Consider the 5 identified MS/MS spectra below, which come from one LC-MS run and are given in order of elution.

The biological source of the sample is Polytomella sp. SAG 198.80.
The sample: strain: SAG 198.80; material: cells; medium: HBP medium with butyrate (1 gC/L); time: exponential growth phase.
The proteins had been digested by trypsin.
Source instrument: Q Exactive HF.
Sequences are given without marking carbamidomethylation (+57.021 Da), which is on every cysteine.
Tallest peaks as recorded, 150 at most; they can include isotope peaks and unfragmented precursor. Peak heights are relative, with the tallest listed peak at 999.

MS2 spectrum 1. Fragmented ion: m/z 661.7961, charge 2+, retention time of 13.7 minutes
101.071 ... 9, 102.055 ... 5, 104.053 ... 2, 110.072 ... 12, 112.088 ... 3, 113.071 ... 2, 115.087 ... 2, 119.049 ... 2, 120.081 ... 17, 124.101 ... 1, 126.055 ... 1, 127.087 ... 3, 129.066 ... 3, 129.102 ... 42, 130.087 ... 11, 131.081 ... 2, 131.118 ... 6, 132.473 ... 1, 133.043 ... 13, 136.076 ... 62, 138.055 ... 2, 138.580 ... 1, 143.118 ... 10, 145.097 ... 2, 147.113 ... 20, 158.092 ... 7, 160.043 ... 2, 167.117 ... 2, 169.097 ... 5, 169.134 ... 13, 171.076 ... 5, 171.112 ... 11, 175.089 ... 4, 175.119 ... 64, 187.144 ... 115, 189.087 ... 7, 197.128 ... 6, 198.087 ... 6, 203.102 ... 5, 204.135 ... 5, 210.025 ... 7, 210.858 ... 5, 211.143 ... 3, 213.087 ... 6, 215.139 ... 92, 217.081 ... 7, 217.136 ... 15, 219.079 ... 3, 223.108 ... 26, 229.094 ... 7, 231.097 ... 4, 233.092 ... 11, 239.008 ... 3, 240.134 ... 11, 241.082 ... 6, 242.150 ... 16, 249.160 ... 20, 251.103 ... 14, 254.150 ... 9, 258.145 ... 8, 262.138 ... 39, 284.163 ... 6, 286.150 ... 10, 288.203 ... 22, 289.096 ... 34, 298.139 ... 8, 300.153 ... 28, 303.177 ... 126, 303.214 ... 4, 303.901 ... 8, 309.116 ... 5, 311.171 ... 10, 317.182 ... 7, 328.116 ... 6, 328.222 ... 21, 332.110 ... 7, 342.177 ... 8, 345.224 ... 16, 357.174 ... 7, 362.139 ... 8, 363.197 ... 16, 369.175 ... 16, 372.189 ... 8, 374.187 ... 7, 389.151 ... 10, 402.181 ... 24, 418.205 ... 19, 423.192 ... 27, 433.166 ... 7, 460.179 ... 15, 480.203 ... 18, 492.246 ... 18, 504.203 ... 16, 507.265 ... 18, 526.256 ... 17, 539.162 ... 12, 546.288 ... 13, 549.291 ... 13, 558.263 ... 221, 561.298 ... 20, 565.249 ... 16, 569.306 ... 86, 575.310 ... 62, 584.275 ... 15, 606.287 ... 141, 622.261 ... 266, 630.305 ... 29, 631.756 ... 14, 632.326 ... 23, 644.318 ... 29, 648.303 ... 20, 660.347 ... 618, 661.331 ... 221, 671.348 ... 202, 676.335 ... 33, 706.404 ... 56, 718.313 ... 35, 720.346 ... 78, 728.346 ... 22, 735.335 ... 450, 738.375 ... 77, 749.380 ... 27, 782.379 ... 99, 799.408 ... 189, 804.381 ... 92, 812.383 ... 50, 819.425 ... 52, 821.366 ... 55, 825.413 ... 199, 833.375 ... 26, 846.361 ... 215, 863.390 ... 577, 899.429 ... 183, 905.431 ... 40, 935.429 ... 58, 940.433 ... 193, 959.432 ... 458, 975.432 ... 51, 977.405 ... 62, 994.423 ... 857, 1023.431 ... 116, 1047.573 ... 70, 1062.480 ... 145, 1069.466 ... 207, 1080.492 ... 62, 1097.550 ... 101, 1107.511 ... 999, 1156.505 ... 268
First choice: YSEDSYTEAVR picked at isotope +3 (90%)
Precursor neutral mass: 1321.578 Da (M+3 peak)
Interpreted peaks: imm E = 102.055 | imm Y = 136.076 | y1-NH3 = 158.092 | y1 = 175.119 | a2 = 223.108 | b2-H2O = 233.092 | b2 = 251.103 | y3 = 345.224 | b3-H2O = 362.139 | y5 = 575.310 | y6 = 738.375 | y7 = 825.413 | y8 = 940.433 | y9 = 1069.466 | y10 = 1156.505

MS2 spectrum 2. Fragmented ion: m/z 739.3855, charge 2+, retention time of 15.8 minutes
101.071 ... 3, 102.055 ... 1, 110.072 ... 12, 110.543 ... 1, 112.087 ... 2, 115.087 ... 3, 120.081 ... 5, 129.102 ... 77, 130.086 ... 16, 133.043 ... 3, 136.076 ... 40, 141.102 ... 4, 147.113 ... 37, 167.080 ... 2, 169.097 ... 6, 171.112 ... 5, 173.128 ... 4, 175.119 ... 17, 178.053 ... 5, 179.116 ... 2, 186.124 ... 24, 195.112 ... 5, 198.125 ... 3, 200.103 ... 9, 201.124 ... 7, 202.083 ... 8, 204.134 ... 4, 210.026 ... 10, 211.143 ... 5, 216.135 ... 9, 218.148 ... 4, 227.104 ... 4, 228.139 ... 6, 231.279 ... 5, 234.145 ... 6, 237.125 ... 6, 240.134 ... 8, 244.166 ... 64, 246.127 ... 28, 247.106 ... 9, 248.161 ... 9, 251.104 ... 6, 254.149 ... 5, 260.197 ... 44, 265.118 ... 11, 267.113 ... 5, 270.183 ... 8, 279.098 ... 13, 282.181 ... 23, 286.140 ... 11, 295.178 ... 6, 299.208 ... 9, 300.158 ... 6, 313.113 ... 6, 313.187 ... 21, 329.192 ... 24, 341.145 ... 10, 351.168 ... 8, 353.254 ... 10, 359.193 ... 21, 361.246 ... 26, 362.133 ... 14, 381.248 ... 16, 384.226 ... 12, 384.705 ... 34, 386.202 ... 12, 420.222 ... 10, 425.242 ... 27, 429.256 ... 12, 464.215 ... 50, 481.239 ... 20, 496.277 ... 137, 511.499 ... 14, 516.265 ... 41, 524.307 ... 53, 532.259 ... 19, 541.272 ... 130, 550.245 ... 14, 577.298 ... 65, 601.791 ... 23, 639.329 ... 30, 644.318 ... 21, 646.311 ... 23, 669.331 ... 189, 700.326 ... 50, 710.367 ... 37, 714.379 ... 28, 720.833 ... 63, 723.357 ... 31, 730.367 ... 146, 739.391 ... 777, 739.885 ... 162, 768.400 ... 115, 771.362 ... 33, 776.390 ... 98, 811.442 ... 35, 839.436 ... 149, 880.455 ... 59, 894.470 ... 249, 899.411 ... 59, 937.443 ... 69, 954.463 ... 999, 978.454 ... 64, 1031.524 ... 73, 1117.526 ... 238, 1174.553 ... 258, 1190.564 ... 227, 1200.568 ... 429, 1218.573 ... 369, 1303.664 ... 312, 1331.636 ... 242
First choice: RATPDQVADYTLK (99%)
Precursor neutral mass: 1476.756 Da
Interpreted peaks: imm Q = 101.071 | imm R-NH3 = 112.087 | y1-H2O = 129.102 | y1-NH3 = 130.086 | imm Y = 136.076 | y1 = 147.113 | internal-VA = 171.112 | internal-YT-CO = 237.125 | internal-YT-H2O = 247.106 | internal-DY-CO = 251.104 | y2 = 260.197 | internal-YT = 265.118 | internal-DY = 279.098 | internal-VAD = 286.140 | b3 = 329.192 | internal-PDQ = 341.145 | y3 = 361.246 | b7^2 = 384.705 | b8^2 = 420.222 | y4 = 524.307 | b5 = 541.272 | y5 = 639.329 | b6 = 669.331 | y6 = 710.367 | b7 = 768.400 | a8 = 811.442 | b8 = 839.436 | b9-NH3 = 937.443 | b9 = 954.463 | b10 = 1117.526 | b11-H2O = 1200.568 | b11 = 1218.573

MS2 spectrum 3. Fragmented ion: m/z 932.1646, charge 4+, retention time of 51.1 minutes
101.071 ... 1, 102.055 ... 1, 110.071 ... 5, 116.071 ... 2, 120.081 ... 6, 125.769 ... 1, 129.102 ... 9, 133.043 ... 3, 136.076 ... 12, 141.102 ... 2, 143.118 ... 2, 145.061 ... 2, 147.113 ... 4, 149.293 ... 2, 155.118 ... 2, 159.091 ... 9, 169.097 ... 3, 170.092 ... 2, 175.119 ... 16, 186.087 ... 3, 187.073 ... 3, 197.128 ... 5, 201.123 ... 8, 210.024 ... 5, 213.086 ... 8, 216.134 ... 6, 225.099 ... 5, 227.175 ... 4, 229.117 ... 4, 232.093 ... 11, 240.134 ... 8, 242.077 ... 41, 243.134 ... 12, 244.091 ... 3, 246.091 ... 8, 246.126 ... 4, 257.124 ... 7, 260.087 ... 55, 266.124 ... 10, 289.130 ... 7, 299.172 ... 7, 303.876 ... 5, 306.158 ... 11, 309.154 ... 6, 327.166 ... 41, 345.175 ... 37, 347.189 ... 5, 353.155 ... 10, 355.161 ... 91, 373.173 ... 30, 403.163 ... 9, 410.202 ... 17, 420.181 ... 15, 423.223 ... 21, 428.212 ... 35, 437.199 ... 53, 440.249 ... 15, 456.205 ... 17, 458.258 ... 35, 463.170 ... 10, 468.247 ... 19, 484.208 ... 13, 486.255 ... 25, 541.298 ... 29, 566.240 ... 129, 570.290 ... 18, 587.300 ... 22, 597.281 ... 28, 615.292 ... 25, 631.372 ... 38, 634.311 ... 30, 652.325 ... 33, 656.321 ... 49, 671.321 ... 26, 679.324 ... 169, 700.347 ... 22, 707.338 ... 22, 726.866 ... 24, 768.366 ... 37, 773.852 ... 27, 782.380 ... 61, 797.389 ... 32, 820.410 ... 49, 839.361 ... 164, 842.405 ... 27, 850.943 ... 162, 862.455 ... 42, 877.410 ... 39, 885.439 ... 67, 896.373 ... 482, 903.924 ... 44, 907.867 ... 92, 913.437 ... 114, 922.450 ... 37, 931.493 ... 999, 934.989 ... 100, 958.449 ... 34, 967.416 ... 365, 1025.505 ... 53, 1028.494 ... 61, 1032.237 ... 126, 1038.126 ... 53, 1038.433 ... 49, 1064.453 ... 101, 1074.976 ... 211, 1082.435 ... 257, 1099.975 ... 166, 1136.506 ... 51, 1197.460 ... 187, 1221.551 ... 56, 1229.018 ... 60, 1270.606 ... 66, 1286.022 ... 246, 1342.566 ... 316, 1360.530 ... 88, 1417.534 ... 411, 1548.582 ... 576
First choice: N(deam)GSIIEPDSKLDWAANLSHQMGYDDAGCIEMMR (98%)
Precursor neutral mass: 3724.629 Da
Interpreted peaks: imm Q = 101.071 | imm E = 102.055 | imm H = 110.071 | imm C(cam) = 133.043 | imm Y = 136.076 | a2 = 145.061 | imm W = 159.091 | y1 = 175.119 | internal-AN = 186.087 | internal-DA = 187.073 | internal-SI = 201.123 | internal-PD = 213.086 | internal-SK = 216.134 | internal-SH = 225.099 | internal-II = 227.175 | internal-LD = 229.117 | a3 = 232.093 | b3-H2O = 242.077 | internal-IE = 243.134 | internal-DAG = 244.091 | internal-AAN = 257.124 | b3 = 260.087 | internal-HQ = 266.124 | y2-NH3 = 289.130 | internal-ANL = 299.172 | y2 = 306.158 | a4 = 345.175 | internal-SHQ = 353.155 | b4-H2O = 355.161 | b4 = 373.173 | internal-CIE = 403.163 | y6^2 = 420.181 | internal-PDSK = 428.212 | y3 = 437.199 | a5 = 458.258 | b5-H2O = 468.247 | y8^2 = 484.208 | b5 = 486.255 | internal-PDSKL = 541.298 | y4 = 566.240 | a6 = 587.300 | b6-H2O = 597.281 | b6 = 615.292 | internal-PDSKLD = 656.321 | y5 = 679.324 | y6 = 839.361 | y7 = 896.373 | b17^2 = 913.437 | y8 = 967.416 | b19^2 = 1025.505 | y18^2 = 1064.453 | y9 = 1082.435 | y19^2 = 1099.975 | y10 = 1197.460 | b12 = 1270.606 | y22^2 = 1286.022 | y23^2 = 1342.566 | y11 = 1360.530 | y12 = 1417.534 | y13 = 1548.582

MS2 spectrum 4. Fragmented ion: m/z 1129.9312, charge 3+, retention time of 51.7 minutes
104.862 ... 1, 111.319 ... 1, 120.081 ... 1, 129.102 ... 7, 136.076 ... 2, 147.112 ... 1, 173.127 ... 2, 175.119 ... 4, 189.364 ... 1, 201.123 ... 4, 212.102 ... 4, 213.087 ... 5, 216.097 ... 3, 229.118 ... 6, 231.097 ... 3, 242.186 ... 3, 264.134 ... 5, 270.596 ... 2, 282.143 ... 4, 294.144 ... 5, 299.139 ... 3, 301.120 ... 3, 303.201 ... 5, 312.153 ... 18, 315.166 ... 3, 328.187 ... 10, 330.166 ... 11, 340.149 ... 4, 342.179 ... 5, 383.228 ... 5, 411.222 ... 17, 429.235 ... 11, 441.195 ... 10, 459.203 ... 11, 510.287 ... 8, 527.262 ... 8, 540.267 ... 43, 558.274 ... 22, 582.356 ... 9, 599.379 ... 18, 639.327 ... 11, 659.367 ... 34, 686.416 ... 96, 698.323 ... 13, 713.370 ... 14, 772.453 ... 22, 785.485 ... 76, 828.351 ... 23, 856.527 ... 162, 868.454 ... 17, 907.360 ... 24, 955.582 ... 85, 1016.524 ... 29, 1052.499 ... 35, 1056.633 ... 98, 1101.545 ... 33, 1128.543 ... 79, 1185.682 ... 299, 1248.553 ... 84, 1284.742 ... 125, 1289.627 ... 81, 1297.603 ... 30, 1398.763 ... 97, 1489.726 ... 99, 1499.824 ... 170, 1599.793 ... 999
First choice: LKPPFPAGMGLYGCPTTVTNVETVAVSPTILR picked at isotope +1 (90%)
Precursor neutral mass: 3386.772 Da (M+1 peak)
Interpreted peaks: imm F = 120.081 | imm Y = 136.076 | internal-TV-CO = 173.127 | y1 = 175.119 | internal-TV = 201.123 | internal-ET-H2O = 213.087 | internal-TN = 216.097 | internal-VE = 229.118 | internal-ET = 231.097 | b2 = 242.186 | internal-VET-H2O = 312.153 | internal-VTN = 315.166 | internal-VET = 330.166 | internal-PPF = 342.179 | internal-PAGMGL = 527.262 | y5-NH3 = 582.356 | y5 = 599.379 | y6 = 686.416 | y7 = 785.485 | y8 = 856.527 | y9 = 955.582 | y10 = 1056.633 | b21^2 = 1101.545 | y11 = 1185.682 | y12 = 1284.742 | y13 = 1398.763 | b14 = 1489.726 | y14 = 1499.824

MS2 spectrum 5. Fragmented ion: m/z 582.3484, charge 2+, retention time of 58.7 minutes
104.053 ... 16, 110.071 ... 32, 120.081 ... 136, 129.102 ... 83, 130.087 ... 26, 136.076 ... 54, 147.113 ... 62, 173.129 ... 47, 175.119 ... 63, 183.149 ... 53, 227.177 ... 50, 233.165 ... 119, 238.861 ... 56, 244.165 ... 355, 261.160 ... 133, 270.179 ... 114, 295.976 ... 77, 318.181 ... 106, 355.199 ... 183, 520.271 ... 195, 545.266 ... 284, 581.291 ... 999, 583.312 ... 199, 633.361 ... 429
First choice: VGLFLLFEPK picked at isotope +1 (99%)
Precursor neutral mass: 1162.682 Da (M+1 peak)
Interpreted peaks: imm F = 120.081 | a2 = 129.102 | y1-NH3 = 130.087 | y1 = 147.113 | internal-LL = 227.177 | internal-LF-CO = 233.165 | y2 = 244.165 | internal-LF = 261.160 | b3 = 270.179 | internal-GLF = 318.181 | y3-H2O = 355.199 | y4 = 520.271 | y5 = 633.361